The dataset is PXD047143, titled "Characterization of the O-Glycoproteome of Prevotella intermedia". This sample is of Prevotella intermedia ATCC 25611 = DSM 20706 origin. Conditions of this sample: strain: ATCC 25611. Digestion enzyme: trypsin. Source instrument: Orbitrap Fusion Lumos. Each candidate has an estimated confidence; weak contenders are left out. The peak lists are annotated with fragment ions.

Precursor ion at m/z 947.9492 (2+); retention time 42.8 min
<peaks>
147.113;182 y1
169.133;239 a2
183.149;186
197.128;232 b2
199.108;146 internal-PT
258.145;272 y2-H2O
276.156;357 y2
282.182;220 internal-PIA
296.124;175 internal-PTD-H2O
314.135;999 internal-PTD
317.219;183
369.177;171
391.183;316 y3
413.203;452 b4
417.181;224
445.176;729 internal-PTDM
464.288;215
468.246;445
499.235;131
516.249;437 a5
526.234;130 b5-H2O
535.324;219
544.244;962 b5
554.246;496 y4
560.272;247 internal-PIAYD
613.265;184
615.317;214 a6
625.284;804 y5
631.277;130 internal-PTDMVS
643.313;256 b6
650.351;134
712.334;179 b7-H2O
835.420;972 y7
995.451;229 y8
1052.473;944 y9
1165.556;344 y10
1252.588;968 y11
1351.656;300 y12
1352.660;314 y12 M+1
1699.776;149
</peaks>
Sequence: VPTDMVSIGC[+57.0215]PIAYDEK (0.99)
Elemental formula: C82H131N19O28S2; Backbone bonds with an ion: 13 of 16; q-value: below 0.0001; Measured neutral mass: 1893.884 Da; Stretches of unproven order: V1-P2, T3-D4, P11-I12